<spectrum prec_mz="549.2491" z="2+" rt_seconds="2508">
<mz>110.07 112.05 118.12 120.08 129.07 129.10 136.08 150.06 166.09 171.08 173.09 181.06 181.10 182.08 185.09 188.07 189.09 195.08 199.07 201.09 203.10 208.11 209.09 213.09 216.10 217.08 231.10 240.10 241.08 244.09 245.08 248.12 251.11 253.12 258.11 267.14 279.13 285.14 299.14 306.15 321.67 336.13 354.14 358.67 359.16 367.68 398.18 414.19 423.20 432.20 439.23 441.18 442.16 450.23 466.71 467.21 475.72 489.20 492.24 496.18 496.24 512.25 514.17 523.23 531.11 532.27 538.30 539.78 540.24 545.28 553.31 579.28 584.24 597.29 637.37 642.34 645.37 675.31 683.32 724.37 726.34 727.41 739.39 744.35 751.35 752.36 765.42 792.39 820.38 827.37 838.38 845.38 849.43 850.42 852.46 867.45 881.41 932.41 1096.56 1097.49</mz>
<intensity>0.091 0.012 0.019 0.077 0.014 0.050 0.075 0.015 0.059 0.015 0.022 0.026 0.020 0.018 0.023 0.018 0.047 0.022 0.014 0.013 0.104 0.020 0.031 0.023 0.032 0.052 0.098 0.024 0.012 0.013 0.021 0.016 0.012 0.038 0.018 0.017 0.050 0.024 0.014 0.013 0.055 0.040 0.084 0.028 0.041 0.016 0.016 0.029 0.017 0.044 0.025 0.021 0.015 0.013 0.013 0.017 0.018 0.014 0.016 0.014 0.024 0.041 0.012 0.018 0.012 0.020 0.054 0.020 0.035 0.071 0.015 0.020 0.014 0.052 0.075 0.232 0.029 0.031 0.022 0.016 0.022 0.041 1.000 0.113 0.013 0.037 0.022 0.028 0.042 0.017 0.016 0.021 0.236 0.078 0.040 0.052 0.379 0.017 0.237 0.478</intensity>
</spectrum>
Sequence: SEHFTKDSF (firm, 99%)
Formula: C49H68N12O17
Theoretical neutral mass: 1096.4825 Da
Precursor neutral mass: 1096.484 Da
Residues whose order the peaks leave open: S1-E2, K6-D7
Peak labels: 166.09 y1 | 253.12 y2 | 496.24 y4 | 597.29 y5 | 744.35 y6 | 881.41 y7 | 217.08 b2 | 354.14 b3 | 251.11 b4 2+ | 845.38 b7 | 423.20 b7 2+ | 932.41 b8 | 466.71 b8 2+ | 579.28 y5-H2O | 726.34 y6-H2O | 432.20 y7-H2O 2+ | 199.07 b2-H2O | 336.13 b3-H2O | 584.24 b5-H2O | 827.37 b7-H2O | 414.19 b7-H2O 2+ | 189.09 a2 | 540.24 prec-H2O 2+ | 1097.49 prec | 492.24 int FTKD | 110.07 imm. H | 120.08 imm. F
Likely interfering peptide: DESQVVTRY/2 at m/z 548.77, with 182.08 y1 | 245.08 b2 | 439.23 y3 | 538.30 y4 | 637.37 y5 | 765.42 y6 | 852.46 y7

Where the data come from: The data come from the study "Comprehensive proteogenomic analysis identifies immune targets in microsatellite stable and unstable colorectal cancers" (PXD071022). Sampled organism(s): Homo sapiens. Sample details: material: primary tumor tissue (sigmoid colon); clinical group: colon adenocarcinoma; extract: HLA class I peptides (W6/32 immunoprecipitation). The peptides were measured without protease digestion. Data were collected on Orbitrap Ascend.